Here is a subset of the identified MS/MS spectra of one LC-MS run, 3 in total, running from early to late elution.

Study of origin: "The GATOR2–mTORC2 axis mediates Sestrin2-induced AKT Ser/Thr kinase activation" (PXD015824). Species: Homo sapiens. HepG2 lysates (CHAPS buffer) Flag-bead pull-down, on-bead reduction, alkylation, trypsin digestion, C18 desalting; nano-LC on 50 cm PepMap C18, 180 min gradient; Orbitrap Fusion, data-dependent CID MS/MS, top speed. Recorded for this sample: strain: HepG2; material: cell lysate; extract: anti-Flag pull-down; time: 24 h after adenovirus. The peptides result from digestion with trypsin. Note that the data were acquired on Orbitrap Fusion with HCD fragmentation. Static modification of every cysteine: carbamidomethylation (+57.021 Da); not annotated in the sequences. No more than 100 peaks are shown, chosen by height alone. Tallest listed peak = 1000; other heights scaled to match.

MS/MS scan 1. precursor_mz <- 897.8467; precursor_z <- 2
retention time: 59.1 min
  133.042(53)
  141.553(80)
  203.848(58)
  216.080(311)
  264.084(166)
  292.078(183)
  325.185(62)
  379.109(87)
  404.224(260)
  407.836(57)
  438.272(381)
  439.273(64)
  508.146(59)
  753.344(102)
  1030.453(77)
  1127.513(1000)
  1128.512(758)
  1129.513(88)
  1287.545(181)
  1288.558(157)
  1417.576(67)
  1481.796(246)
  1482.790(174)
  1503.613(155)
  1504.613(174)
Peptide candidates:
1) CMSECPGGYYADATGR (very likely, 90%)
PTMs: only the fixed ones
Chemical formula: C72H107N21O27S3
Monoisotopic mass: 1793.6807 Da
Share of listed intensity explained: 70%
Measured neutral mass: 1793.679 Da
What each peak is:
133.042: a1
264.084: a2
292.078: b2
379.109: b3
404.224: y4
508.146: b4
753.344: y7
1030.453: y10
1127.513: y11
1128.512: y11 iso1
1129.513: y11 iso2
1287.545: y12
1288.558: y12 iso1
1503.613: y14
1504.613: y14 iso1

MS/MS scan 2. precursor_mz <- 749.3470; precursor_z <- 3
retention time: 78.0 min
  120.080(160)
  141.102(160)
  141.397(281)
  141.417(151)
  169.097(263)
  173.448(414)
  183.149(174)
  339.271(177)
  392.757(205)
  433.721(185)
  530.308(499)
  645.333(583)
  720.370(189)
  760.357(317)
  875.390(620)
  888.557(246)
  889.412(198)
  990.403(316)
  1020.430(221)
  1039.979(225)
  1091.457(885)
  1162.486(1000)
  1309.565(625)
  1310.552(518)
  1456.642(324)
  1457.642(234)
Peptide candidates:
1) APLSFHHFFATDDDDNLQR (near certain, 99%)
PTMs: none
Chemical formula: C100H140N28O32
Monoisotopic mass: 2245.0188 Da
Share of listed intensity explained: 65%
Measured neutral mass: 2245.019 Da
What each peak is:
120.080: imm F
141.102: a2
169.097: b2
530.308: y4
645.333: y5
760.357: y6
875.390: y7
990.403: y8
1091.457: y9
1162.486: y10
1309.565: y11
1456.642: y12
1457.642: y12 iso1

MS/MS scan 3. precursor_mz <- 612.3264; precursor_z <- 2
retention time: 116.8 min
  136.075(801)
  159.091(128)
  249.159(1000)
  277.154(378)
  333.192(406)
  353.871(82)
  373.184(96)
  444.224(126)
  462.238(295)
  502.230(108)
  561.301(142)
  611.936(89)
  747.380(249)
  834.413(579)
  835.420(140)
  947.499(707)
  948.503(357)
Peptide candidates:
1) LYLSWVEWK (near certain, 99%)
PTMs: none
Chemical formula: C62H86N12O14
Monoisotopic mass: 1222.6386 Da
Share of listed intensity explained: 97%
Measured neutral mass: 1222.638 Da
What each peak is:
136.075: imm Y
159.091: imm W
249.159: a2
277.154: b2
333.192: y2
373.184: internal-SWV
444.224: y3-H2O
462.238: y3
502.230: internal-SWVE
561.301: y4
747.380: y5
834.413: y6
835.420: y6 iso1
947.499: y7
948.503: y7 iso1